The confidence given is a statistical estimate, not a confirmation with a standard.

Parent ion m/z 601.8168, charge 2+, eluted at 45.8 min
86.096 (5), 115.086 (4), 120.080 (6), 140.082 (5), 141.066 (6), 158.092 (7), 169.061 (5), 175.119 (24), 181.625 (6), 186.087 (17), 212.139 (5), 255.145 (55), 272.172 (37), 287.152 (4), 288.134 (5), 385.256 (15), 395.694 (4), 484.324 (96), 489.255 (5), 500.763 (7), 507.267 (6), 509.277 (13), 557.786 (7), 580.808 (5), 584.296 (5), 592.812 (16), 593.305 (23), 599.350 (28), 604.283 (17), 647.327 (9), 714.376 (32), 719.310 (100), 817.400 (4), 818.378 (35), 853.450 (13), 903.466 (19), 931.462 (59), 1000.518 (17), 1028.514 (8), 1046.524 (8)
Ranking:
#1 ANFRDDVLPR (very high)
Mods: none; Cleavages seen: 7 of 9; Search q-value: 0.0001; Observed mass: 1201.619 Da; Cleavage: one end was not made by the enzyme; Order taken from the database: A1-N2, F3-R4
Fragment matches: 175.119 y1, 272.172 y2, 385.256 y3, 484.324 y4, 599.350 y5, 714.376 y6, 509.277 y8++, 186.087 b2, 489.255 b4, 604.283 b5, 719.310 b6, 818.378 b7, 931.462 b8, 1028.514 b9, 255.145 y2-NH3, 853.450 y7-NH3, 1000.518 y8-NH3, 500.763 y8-NH3++, 557.786 y9-NH3++, 169.061 b2-NH3, 158.092 a2, 903.466 a8, 592.812 p-H2O++, 593.305 p-NH3++, 86.096 imm(L/I), 120.080 imm(F)

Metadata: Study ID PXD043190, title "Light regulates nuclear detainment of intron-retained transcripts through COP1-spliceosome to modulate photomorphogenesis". Taxon: Arabidopsis thaliana. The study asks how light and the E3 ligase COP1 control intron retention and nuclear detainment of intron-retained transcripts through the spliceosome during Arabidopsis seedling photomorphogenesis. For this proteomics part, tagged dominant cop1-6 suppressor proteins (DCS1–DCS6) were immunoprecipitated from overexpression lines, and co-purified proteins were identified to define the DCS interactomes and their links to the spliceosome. Conditions of this sample: genotype: DCS1 overexpression (YFP tag); treatment: immunoprecipitation bait DCS1 (YFP tag). Protease for the digest: trypsin. Mass spectrometer Orbitrap Fusion, fragmentation HCD.